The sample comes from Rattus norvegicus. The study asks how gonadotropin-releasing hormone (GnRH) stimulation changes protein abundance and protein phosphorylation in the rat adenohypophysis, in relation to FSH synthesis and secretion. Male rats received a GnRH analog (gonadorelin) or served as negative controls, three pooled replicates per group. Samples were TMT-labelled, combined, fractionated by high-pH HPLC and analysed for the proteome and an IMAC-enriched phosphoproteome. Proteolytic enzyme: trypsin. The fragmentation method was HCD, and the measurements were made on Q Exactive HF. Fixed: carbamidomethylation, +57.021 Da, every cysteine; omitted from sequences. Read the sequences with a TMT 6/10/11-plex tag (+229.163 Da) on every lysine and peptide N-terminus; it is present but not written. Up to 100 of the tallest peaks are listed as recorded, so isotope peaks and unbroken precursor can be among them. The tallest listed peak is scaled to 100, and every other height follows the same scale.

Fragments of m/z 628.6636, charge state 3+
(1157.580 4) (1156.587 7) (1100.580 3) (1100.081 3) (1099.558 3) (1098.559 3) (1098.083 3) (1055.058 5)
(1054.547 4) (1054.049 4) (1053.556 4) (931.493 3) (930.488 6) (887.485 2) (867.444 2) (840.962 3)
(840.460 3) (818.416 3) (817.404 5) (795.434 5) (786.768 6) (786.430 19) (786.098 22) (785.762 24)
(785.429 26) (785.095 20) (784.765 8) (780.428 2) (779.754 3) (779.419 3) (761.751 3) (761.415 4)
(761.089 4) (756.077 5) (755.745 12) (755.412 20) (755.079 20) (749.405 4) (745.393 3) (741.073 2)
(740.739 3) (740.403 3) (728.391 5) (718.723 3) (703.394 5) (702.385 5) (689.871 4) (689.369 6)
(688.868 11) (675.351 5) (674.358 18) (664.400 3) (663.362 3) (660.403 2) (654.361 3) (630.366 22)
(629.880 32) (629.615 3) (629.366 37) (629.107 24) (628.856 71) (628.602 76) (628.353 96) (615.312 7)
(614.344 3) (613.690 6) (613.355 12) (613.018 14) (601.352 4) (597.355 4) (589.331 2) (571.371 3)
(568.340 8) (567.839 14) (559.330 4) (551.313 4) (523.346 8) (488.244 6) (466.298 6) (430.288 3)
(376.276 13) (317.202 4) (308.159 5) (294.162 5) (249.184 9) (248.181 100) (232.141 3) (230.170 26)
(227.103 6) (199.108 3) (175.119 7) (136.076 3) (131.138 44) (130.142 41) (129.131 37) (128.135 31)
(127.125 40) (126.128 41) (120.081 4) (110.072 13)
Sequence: M[+15.9949]THLPELDTLPSER
Certainty: probable
Other possibilities: none
Theoretical neutral mass: 1882.9662 Da; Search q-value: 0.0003; From protein: SEC24 homolog B, COPII coat complex component (Sec24b, A0ABK0LR69); Location: 1212-1225; Observed mass: 1882.969 Da; Residues whose order the peaks leave open: M1-H3, P5-E6, D8-L10, P11-E13
Identified fragments:
131.138 tag reporter
126.128 tag reporter
130.142 tag reporter
127.125 tag reporter
129.131 tag reporter
128.135 tag reporter
230.170 intact tag
110.072 imm H
615.312 b3
1156.587 y10
175.119 y1
488.244 y4
930.488 y8
817.404 y7
728.391 b4
308.159 b3 2+
551.313 b3-CH4SO
1157.580 y10 13C
664.400 b4-CH4SO
931.493 y8 13C